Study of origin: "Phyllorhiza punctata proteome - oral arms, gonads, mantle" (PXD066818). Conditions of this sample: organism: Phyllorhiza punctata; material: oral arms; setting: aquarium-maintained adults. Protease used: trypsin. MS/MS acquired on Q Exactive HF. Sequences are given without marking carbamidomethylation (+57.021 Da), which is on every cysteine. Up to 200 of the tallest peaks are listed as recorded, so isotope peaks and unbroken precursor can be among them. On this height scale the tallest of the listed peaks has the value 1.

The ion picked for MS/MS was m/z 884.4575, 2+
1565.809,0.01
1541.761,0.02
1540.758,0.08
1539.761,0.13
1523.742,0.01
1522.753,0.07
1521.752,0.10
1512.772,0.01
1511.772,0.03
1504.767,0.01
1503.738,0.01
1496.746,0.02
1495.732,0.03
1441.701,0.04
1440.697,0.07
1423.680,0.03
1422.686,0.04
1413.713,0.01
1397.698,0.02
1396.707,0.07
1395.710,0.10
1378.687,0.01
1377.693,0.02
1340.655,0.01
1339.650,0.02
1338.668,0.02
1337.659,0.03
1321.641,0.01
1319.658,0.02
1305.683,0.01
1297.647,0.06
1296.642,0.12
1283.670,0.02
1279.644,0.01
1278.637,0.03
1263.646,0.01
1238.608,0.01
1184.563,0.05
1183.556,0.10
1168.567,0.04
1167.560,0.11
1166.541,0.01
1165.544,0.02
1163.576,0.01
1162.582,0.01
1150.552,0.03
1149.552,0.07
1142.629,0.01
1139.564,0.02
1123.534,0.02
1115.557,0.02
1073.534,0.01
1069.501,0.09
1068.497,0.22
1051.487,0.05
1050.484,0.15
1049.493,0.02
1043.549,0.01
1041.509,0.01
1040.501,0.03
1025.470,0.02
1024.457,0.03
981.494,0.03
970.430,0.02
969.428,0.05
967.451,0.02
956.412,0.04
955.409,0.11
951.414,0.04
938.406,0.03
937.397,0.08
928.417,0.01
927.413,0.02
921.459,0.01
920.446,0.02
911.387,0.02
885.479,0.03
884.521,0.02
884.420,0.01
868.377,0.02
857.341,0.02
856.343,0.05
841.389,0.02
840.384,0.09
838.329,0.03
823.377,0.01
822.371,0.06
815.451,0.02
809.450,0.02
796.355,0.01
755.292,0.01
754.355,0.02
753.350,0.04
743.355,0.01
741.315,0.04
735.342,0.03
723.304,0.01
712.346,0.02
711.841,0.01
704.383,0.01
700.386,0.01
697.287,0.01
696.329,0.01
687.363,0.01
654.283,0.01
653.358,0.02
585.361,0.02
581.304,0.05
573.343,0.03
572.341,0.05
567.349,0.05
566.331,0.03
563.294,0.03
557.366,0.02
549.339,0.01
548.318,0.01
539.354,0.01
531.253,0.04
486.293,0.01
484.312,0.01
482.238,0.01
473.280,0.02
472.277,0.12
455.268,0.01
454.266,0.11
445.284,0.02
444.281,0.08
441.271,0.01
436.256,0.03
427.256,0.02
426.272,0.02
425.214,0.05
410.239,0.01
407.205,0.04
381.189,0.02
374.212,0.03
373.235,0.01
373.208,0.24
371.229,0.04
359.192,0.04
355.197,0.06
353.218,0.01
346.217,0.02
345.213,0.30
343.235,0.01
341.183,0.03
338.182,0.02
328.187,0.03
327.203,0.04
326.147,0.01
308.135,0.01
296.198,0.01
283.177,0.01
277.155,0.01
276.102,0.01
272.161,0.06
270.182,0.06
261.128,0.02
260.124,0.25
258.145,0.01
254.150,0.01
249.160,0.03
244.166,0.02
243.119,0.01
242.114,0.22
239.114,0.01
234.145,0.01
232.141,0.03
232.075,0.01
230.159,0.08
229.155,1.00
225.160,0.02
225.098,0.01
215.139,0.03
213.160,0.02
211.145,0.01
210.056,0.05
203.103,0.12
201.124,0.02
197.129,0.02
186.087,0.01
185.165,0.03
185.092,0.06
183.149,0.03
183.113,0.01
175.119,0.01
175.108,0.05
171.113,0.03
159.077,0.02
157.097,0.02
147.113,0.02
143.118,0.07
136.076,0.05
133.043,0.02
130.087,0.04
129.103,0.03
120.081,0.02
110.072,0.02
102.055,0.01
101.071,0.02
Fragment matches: [(229.16, "y2"), (566.33, "y5"), (653.36, "y6"), (809.45, "y8"), (981.49, "y10"), (1183.56, "y12"), (1296.64, "y13"), (1395.71, "y14"), (1565.81, "y16"), (203.10, "b2"), (260.12, "b3"), (373.21, "b4"), (472.28, "b5"), (585.36, "b6"), (700.39, "b7"), (1115.56, "b12"), (1339.65, "b14"), (1440.70, "b15"), (1539.76, "b16"), (211.15, "y2-H2O"), (548.32, "y5-H2O"), (1165.54, "y12-H2O"), (1278.64, "y13-H2O"), (1377.69, "y14-H2O"), (185.09, "b2-H2O"), (242.11, "b3-H2O"), (355.20, "b4-H2O"), (454.27, "b5-H2O"), (567.35, "b6-H2O"), (1321.64, "b14-H2O"), (1422.69, "b15-H2O"), (711.84, "b15-H2O++"), (1521.75, "b16-H2O"), (175.11, "a2"), (345.21, "a4"), (444.28, "a5"), (557.37, "a6"), (1511.77, "a16"), (129.10, "GV-CO internal"), (143.12, "GI-CO internal"), (157.10, "GV internal"), (159.08, "TG internal"), (171.11, "GI internal"), (183.11, "TV-H2O internal"), (185.17, "IV-CO internal"), (197.13, "VP internal"), (201.12, "TV internal"), (213.16, "IV internal"), (225.10, "SH internal"), (239.11, "HT internal"), (254.15, "TGI-H2O internal"), (270.18, "GIV internal"), (272.16, "TGI internal"), (308.14, "SHT-H2O internal"), (326.15, "SHT internal"), (328.19, "VLD internal"), (338.18, "HTV internal"), (371.23, "TGIV internal"), (381.19, "GVSH internal"), (425.21, "VSHT internal"), (441.27, "IVLD internal"), (110.07, "H immonium"), (230.16, "y2 iso1"), (243.12, "b3-H2O iso1"), (261.13, "b3 iso1"), (346.22, "a4 iso1"), (374.21, "b4 iso1"), (445.28, "a5 iso1"), (455.27, "b5-H2O iso1"), (473.28, "b5 iso1"), (712.35, "b15-H2O++ iso1"), (1166.54, "y12-H2O iso1"), (1184.56, "y12 iso1"), (1279.64, "y13-H2O iso1"), (1297.65, "y13 iso1"), (1340.66, "b14 iso1"), (1378.69, "y14-H2O iso1"), (1396.71, "y14 iso1"), (1423.68, "b15-H2O iso1"), (1441.70, "b15 iso1"), (1512.77, "a16 iso1"), (1522.75, "b16-H2O iso1"), (1540.76, "b16 iso1"), (1541.76, "b16 iso2")]
Proposed sequence: TTGIVLDSGDGVSHTVPI (prob. 0.99)
PTMs: none | Molecular formula: C76H126N20O28 | Monoisotopic mass: 1766.9050 Da | Precursor mass error: -2.6 ppm | Cleavages seen: 13 of 17 | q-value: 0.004 | Measured neutral mass: 1766.900 Da